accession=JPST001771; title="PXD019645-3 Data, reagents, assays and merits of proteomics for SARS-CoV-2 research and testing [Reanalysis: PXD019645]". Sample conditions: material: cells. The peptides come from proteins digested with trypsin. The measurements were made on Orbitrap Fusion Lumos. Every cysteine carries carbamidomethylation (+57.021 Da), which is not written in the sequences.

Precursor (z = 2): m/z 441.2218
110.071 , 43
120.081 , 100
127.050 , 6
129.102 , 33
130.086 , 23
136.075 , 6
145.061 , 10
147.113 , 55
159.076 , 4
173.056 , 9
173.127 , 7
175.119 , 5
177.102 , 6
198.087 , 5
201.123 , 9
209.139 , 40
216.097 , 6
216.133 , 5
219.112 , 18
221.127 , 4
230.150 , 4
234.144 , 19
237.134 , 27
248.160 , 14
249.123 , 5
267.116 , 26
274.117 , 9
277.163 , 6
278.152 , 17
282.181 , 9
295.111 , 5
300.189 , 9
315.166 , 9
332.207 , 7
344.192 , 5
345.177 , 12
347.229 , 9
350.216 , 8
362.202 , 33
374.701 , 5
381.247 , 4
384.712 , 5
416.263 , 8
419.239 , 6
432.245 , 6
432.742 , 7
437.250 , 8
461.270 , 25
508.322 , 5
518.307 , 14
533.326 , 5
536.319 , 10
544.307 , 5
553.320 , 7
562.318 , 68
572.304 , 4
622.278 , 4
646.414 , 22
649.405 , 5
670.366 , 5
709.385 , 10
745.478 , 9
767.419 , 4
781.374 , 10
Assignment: DGFTVNTK
Assignment confidence: very strong
Other candidates: none close
Mods: none
Chemical formula: C38H60N10O14
Cleavages seen: 6 of 7
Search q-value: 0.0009
Precursor neutral mass: 880.429 Da
Residues the ladder does not order: D1-G2
Ions assigned:
y1: 147.11
y2: 248.16
y3: 362.20
y4: 461.27
y5: 562.32
y6: 709.39
b2: 173.06
y1-H2O: 129.10
y1-NH3: 130.09
y2-H2O: 230.15
y3-H2O: 344.19
y3-NH3: 345.18
y5-H2O: 544.31
y7-H2O²⁺: 374.70
a2: 145.06
int TV-CO: 173.13
int NT-H2O: 198.09
int TV: 201.12
int NT: 216.10
int FT-CO: 221.13
int FT: 249.12
int TVN: 315.17
F immonium: 120.08